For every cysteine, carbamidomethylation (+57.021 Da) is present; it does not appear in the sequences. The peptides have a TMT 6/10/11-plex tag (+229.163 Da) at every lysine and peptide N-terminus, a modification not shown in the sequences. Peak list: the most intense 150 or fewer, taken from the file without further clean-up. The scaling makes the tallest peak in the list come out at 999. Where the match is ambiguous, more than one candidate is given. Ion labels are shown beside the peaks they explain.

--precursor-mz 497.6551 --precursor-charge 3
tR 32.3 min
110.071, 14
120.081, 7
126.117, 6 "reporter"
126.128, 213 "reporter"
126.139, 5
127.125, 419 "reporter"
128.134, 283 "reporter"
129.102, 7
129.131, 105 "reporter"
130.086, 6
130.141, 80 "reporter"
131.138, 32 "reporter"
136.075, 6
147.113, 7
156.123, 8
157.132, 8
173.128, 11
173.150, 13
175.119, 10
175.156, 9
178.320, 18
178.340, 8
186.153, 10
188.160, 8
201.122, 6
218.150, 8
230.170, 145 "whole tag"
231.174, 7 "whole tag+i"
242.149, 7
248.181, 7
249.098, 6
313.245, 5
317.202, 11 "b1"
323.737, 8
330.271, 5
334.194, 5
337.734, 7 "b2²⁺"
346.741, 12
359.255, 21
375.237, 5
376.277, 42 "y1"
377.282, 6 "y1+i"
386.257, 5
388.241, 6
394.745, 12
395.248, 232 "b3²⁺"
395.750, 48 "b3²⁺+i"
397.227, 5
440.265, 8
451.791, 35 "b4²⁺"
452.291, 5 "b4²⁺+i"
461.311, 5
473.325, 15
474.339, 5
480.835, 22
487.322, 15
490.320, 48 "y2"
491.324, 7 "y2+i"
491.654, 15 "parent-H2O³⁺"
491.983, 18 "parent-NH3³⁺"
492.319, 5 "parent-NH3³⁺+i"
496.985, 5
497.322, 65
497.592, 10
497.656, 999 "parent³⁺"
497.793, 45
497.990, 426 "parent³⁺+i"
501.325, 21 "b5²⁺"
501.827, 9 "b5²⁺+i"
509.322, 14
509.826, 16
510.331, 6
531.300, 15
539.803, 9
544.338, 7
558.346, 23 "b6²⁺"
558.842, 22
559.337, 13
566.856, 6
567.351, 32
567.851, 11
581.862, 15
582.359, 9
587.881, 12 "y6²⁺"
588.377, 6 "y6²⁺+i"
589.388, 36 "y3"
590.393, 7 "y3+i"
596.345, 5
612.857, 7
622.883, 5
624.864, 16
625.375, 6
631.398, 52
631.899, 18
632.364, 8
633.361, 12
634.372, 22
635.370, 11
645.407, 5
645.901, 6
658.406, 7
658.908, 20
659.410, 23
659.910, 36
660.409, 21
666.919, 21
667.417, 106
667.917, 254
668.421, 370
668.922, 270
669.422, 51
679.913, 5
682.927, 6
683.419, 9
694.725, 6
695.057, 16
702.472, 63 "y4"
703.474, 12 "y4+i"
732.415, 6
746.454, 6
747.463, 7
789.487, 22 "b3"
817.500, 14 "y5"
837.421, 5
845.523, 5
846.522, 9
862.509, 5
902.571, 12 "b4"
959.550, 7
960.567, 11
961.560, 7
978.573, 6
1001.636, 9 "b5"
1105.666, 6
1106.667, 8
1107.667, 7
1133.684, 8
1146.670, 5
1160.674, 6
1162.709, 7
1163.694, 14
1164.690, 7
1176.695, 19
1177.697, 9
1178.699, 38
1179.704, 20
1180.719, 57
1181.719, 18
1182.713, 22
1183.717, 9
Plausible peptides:
* SKDIVNK 0.99
Theoretical neutral mass: 1489.9437 Da | Bonds covered: 6 of 6 | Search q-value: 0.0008 | Observed mass: 1489.943 Da | Order taken from the database: none

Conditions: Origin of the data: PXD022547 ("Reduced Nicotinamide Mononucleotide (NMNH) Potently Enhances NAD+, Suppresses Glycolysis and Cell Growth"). Sample species: Homo sapiens. Experimental condition: material: cultured cells. Proteins were subjected to digestion with trypsin. Instrument: Orbitrap Fusion Lumos, HCD.